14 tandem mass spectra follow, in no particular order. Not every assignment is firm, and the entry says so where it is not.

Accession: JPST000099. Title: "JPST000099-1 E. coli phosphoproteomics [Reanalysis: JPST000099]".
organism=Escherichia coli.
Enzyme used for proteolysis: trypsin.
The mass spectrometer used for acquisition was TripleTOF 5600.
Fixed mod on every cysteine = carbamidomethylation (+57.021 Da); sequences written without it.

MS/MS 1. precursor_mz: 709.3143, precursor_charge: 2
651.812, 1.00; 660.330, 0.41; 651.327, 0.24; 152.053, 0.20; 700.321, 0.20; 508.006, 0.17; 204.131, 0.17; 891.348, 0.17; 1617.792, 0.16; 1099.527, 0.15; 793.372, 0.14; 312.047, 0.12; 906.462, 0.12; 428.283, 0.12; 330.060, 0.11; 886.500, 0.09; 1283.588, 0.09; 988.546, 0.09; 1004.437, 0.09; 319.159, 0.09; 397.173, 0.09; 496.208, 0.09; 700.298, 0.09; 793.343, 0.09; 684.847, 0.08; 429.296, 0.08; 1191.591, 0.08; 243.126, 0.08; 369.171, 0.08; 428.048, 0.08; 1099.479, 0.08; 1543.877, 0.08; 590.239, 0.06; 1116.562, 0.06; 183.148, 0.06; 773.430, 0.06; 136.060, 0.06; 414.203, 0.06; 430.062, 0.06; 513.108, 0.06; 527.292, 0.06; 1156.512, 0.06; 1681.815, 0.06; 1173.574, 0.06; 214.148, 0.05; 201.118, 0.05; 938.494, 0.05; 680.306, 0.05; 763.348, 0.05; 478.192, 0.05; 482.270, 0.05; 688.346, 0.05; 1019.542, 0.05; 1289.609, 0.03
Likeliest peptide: GLENLS[Phospho]GDLYEK
Certainty: very low
Other candidates: none in contention
Peak annotations:
mz,ion
891.35,y7
1004.44,y8
414.20,b4
527.29,b5
793.37,y7-H3PO4
906.46,y8-H3PO4
397.17,b4-NH3
660.33,prec-H3PO4^2
700.32,prec-H2O^2

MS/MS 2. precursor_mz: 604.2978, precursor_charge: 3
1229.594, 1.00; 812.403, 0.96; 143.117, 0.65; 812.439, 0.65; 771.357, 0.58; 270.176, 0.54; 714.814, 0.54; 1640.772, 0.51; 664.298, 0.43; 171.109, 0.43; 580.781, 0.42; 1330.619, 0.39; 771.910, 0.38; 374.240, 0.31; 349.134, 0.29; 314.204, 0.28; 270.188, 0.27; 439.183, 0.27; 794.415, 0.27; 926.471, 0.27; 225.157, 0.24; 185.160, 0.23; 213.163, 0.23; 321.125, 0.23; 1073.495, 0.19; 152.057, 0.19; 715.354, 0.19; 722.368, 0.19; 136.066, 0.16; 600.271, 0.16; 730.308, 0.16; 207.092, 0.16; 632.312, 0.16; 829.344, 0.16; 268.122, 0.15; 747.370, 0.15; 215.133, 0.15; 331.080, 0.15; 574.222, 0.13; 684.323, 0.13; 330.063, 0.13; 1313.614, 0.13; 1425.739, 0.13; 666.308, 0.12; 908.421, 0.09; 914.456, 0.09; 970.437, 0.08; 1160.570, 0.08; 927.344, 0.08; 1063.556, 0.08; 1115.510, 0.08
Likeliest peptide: unassigned

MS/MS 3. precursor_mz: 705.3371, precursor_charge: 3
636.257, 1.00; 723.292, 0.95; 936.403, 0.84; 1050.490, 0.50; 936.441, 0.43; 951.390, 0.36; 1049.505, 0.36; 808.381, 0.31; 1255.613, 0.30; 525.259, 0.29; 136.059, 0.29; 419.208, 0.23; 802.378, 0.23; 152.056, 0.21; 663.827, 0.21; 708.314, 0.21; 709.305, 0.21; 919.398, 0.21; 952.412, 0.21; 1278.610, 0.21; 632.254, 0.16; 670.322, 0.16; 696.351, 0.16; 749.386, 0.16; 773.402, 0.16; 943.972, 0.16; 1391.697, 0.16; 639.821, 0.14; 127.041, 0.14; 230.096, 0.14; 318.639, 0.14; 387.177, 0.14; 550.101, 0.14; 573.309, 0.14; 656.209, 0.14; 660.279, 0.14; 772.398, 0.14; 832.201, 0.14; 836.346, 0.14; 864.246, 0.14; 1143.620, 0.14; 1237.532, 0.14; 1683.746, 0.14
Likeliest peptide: no peptide assigned

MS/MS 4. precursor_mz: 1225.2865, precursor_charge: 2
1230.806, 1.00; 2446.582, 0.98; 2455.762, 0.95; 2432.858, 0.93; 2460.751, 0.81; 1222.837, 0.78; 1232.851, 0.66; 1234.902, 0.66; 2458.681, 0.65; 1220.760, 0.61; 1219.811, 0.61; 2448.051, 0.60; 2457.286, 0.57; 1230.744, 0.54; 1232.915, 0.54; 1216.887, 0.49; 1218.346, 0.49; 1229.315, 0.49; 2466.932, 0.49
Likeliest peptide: no peptide assigned

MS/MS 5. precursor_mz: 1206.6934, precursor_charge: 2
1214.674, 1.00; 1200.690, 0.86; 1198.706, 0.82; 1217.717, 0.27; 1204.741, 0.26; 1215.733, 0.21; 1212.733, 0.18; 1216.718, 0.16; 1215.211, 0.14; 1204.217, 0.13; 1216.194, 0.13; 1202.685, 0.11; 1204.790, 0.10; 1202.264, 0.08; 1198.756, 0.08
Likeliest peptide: [Acetyl]-MTKVTRAVIVGGGIGGAATALSLAR
Certainty: low
Other candidates: none in contention
Peak annotations:
mz,ion
1214.67,y14
1198.71,b11

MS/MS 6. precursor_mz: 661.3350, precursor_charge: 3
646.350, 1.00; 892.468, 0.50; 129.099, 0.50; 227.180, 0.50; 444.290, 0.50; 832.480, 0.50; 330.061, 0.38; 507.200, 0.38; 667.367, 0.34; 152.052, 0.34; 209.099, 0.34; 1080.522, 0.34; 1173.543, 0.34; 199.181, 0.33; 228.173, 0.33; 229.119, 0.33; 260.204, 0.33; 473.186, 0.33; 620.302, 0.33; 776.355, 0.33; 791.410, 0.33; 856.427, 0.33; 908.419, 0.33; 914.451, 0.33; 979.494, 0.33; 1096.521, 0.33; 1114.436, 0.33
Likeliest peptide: unassigned

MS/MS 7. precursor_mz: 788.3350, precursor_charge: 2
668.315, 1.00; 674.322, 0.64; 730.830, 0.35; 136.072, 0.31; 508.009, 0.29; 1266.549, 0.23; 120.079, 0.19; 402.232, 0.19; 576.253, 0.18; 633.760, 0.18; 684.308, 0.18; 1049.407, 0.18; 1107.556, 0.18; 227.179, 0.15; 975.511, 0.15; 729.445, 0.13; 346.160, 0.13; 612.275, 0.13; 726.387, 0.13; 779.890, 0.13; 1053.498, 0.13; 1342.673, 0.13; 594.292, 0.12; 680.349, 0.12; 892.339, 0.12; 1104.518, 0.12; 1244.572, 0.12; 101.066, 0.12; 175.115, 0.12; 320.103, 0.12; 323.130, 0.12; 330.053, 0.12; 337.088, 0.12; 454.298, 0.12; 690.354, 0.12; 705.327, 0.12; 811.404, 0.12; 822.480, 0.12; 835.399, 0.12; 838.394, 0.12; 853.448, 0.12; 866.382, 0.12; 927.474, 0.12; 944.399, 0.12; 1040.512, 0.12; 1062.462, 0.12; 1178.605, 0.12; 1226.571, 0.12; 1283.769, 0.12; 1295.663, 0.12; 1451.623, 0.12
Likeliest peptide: not identified

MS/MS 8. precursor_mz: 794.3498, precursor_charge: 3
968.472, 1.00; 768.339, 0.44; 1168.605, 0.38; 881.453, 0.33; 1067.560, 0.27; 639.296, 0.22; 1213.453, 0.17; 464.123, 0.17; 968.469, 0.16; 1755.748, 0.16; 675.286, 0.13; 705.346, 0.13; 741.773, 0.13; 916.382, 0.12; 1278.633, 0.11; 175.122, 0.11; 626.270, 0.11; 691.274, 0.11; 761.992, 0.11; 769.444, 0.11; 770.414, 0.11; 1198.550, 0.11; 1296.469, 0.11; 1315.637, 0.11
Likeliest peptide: FAS[Phospho]THTDSSAQTVSLEDYVSR
Certainty: very low
Other candidates: FASTHTDS[Phospho]SAQTVSLEDYVSR [very low]; FAST[Phospho]HTDSSAQTVSLEDYVSR [very low]; FASTHTDSS[Phospho]AQTVSLEDYVSR [very low]
The fragments leave the site open.
Peak annotations under the best match:
mz,ion
175.12,y1
768.34,y6
881.45,y7
968.47,y8
1067.56,y9
1168.61,y10
1213.45,b11
1278.63,y11-H2O
916.38,b9-H3PO4
1296.47,b12-H2O

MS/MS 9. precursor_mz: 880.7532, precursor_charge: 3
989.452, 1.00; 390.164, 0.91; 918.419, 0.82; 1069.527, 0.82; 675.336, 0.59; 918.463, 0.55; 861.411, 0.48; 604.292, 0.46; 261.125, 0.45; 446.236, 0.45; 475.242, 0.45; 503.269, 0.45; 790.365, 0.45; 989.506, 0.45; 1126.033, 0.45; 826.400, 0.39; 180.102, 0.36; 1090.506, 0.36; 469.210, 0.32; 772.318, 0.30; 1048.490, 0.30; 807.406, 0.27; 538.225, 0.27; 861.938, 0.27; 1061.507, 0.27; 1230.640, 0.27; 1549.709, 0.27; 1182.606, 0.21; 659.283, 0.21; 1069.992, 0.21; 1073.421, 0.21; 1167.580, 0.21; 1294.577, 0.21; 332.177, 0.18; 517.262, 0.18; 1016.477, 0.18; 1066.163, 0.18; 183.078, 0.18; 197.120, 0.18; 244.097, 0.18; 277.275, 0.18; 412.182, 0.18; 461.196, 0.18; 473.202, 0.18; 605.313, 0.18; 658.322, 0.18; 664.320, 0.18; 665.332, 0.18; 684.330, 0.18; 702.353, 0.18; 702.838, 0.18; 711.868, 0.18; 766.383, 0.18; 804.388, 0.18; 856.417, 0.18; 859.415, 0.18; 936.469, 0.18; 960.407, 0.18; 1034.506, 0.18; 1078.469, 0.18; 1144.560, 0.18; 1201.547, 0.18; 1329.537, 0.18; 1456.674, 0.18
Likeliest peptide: LM[Oxidation]EIAQQQHAQQQTAGADASANNAK
Certainty: fairly high
Other candidates: none in contention
Source protein: Chaperone protein DnaK (dnaK, P0A6Z0)
Taxon: Escherichia coli
Peak annotations:
mz,ion
446.24,y4
517.26,y5
604.29,y6
675.34,y7
790.37,y8
861.41,y9
918.42,y10
989.45,y11
1090.51,y12
1126.03,y22^2
261.13,b2
390.16,b3
702.35,b6
826.40,b14^2
658.32,y7-NH3
1201.55,y13-NH3
1456.67,y15-H2O
684.33,b6-H2O
702.84,b12-H2O^2
859.42,prec-CH4SO^3

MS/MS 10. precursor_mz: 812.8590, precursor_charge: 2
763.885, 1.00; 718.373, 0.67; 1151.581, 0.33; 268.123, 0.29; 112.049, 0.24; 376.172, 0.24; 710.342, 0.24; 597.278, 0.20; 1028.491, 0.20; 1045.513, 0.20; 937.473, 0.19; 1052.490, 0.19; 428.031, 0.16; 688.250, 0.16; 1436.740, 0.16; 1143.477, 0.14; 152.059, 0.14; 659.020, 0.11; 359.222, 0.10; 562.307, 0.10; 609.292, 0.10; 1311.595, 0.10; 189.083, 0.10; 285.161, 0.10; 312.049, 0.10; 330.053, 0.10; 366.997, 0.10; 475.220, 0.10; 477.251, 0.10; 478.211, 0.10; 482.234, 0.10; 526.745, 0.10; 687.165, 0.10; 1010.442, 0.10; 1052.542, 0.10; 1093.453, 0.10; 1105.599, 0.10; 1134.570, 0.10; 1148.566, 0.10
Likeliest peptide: STVGHDLNLDVCS[Phospho]K
Certainty: fairly high
Other candidates: none in contention
Source protein: Large ribosomal subunit protein bL31 (rpmE, P0A7N0)
Taxon: Escherichia coli
Peak annotations:
mz,ion
688.25,y5
1143.48,y9
482.23,b5
710.34,b7
937.47,b9
1052.49,b10
526.75,b10^2
1151.58,b11
1311.60,b12
376.17,y3-H3PO4
1010.44,y8-H2O
1045.51,y9-H3PO4

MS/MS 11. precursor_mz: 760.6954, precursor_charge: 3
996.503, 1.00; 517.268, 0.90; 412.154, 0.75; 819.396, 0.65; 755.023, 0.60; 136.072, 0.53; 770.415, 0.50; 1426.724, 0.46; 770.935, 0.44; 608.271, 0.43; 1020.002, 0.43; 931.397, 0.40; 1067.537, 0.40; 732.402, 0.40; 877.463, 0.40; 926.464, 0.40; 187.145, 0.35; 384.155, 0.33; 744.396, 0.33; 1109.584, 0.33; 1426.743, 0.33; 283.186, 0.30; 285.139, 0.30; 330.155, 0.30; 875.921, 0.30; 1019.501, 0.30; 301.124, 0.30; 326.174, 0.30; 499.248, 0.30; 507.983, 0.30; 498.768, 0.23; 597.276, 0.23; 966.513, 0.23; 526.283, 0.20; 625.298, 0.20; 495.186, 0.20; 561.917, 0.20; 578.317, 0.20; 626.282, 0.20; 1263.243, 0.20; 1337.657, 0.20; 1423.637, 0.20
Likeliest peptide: AGNGETILTSELYTSKTS[Phospho]AEK
Certainty: medium
Other candidates: AGNGETILTSELYTSKT[Phospho]SAEK [very low]
The fragments leave the site open.
Source protein: UPF0339 protein YegP (yegP, P76402)
Taxon: Escherichia coli
Peak annotations under the best match:
mz,ion
931.40,y8
1423.64,y12
819.40,y14^2
875.92,y15^2
926.46,y16^2
1019.50,y18^2
517.27,y5-H3PO4
732.40,y7-H3PO4
996.50,y9-H3PO4
1109.58,y10-H3PO4
1426.72,y13-H3PO4
770.42,y14-H3PO4^2
877.46,y16-H3PO4^2
412.15,b5-NH3
625.30,b7-H2O
626.28,b7-NH3
755.02,prec-NH3^3
1020.00,y18^2+i

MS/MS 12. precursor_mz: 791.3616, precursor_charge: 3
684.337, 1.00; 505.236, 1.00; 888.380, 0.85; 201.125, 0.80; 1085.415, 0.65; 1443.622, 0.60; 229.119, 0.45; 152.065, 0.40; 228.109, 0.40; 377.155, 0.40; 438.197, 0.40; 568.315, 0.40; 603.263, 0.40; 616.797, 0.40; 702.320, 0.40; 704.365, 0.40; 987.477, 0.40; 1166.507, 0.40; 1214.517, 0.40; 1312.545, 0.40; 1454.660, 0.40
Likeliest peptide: VETTDGVVQLSGTVDS[Phospho]QAQSDR
Certainty: fairly high
Other candidates: none in contention
Source protein: Osmotically-inducible protein Y (osmY, P0AFH8)
Taxon: Escherichia coli
Peak annotations:
mz,ion
505.24,y4
1085.42,y9
1443.62,y13
229.12,b2
603.26,b6
702.32,b7
888.38,y8-H3PO4
201.13,a2

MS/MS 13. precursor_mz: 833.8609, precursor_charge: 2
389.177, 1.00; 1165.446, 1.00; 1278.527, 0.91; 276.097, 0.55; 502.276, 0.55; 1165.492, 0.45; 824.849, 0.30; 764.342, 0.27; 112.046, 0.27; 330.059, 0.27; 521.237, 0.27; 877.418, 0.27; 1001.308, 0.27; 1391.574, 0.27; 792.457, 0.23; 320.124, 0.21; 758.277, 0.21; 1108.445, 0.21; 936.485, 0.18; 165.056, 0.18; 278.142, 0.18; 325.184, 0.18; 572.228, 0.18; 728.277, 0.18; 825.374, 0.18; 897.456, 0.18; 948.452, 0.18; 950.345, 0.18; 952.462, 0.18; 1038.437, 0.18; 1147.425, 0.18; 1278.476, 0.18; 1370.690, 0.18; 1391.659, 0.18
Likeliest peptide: M[Oxidation]QLIGGTWY[Phospho]GGEMK
Certainty: fairly high
Other candidates: none in contention
Source protein: Phosphoenolpyruvate carboxykinase (ATP) (pckA, Q8X733)
Taxon: Escherichia coli
Peak annotations:
mz,ion
521.24,y5
950.35,y7
1165.45,y10
1278.53,y11
276.10,b2
502.28,b4
1147.43,y10-H2O
325.18,b3-CH4SO
824.85,prec-H2O^2

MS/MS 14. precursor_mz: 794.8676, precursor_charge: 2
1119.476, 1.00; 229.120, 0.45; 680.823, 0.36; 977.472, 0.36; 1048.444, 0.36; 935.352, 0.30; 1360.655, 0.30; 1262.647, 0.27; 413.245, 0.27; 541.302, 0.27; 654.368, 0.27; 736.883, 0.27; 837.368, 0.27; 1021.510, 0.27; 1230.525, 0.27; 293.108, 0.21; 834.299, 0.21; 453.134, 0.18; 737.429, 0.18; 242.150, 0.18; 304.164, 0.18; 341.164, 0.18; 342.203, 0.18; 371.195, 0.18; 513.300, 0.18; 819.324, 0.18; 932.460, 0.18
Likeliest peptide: VELQALTTS[Phospho]DFER
Certainty: medium
Other candidates: VELQALTT[Phospho]SDFER [very low]
The fragments leave the site open.
Source protein: ATP-dependent protease ATPase subunit HslU (hslU, P0A6H6)
Taxon: Escherichia coli
Peak annotations under the best match:
mz,ion
304.16,y2
834.30,y6
935.35,y7
1048.44,y8
1119.48,y9
680.82,y11^2
229.12,b2
342.20,b3
541.30,b5
837.37,y7-H3PO4
1021.51,y9-H3PO4
1230.53,y10-NH3
1262.65,y11-H3PO4
737.43,b7-H2O
242.15,int(LQ)
371.20,int(ELQ)